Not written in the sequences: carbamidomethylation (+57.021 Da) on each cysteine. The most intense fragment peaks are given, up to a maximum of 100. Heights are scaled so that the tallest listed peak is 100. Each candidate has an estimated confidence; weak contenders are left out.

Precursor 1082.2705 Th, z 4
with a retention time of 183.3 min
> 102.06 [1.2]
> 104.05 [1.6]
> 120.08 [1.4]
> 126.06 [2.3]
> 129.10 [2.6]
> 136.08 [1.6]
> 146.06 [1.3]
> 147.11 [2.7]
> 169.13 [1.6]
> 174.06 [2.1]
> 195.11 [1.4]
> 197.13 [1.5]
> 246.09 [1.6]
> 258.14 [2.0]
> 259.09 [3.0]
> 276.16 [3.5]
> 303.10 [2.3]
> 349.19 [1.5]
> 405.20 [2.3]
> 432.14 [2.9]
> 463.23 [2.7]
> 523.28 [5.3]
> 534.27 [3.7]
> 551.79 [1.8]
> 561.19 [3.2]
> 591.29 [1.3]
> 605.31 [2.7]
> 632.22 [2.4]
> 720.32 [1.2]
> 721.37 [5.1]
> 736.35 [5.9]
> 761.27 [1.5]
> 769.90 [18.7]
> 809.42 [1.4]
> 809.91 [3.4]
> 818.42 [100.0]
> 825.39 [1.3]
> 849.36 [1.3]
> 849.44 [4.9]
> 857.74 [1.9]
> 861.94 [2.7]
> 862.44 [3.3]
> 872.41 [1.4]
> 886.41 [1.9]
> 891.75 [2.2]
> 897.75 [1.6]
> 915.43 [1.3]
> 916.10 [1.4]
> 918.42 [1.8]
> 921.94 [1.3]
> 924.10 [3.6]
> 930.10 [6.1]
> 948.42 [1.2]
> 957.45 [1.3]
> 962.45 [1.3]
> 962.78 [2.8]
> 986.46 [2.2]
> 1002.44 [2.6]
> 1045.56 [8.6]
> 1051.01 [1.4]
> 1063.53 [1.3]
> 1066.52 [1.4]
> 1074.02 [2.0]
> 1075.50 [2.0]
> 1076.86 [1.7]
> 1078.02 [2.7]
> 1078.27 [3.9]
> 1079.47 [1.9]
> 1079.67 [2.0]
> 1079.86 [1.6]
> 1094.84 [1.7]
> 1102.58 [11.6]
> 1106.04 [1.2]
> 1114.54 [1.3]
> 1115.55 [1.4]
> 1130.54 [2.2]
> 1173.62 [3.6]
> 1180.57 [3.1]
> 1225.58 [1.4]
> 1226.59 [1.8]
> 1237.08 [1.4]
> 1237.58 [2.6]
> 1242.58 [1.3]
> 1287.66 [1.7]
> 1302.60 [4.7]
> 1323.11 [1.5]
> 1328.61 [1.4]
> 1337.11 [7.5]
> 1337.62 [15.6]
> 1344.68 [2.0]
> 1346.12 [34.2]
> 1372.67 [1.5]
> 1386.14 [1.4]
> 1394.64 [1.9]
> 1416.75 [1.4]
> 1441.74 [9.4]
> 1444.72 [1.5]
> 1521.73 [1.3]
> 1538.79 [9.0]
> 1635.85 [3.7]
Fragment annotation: immonium E = 102.06 | immonium M = 104.05 | y1-H2O = 129.10 | a1 = 146.06 | y1 = 147.11 | int. PV-CO = 169.13 | b1 = 174.06 | int. PP = 195.11 | int. PV = 197.13 | int. MN = 246.09 | y2-H2O = 258.14 | int. EE = 259.09 | y2 = 276.16 | b2 = 303.10 | int. PPPG = 349.19 | y3 = 405.20 | b3 = 432.14 | int. PPPGN = 463.23 | y9++ = 523.28 | int. PPPGNA = 534.27 | y10++ = 551.79 | b4 = 561.19 | y5 = 605.31 | b5 = 632.22 | y14++ = 721.37 | y6 = 736.35 | b6 = 761.27 | y15++ = 769.90 | y16-H2O++ = 809.42 | y16-NH3++ = 809.91 | y16++ = 818.42 | y7 = 849.44 | y17++ = 861.94 | y17++ isotope = 862.44 | b14++ = 872.41 | b22+++ = 897.75 | b15++ = 921.94 | b23+++ = 930.10 | b24+++ = 962.45 | b24+++ isotope = 962.78 | b16++ = 986.46 | b8 = 1002.44 | y9 = 1045.56 | b28+++ = 1075.50 | prec-NH3++++ = 1078.02 | prec-NH3++++ isotope = 1078.27 | y10 = 1102.58 | b18++ = 1114.54 | b9 = 1130.54 | y11 = 1173.62 | b20++ = 1237.08 | b20++ isotope = 1237.58 | y12 = 1287.66 | b21++ = 1302.60 | b22-H2O++ = 1337.11 | b22-NH3++ = 1337.62 | y13 = 1344.68 | b22++ = 1346.12 | b11 = 1372.67 | b23-NH3++ = 1386.14 | b23++ = 1394.64 | y14 = 1441.74 | y15 = 1538.79 | y16 = 1635.85
Assignment: [+42.0106]-MEEEAEKLKELQNEVEKQMNMSPPPGNAGPVIMSIEEK
Estimated confidence: 99%
Also possible: none
Calculated mass: 4325.0575 Da
Mass error: -1.1 ppm
Explained intensity: 86%
Bond coverage: 29 of 37
From protein: Polyadenylate-binding protein 2 (PABPN1, Q86U42)
Taxon: Homo sapiens
Order taken from the database: K7-L8, E10-L11, Q12-E14, K17-Q18, M19-N20, P30-V31, S34-I35

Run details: Source species: Homo sapiens. Sample conditions: strain: K562; material: nuclear fraction; extract: total protein; method: nanoLC-MS/MS Q Exactive Plus, data-dependent. Fragmentation used: HCD.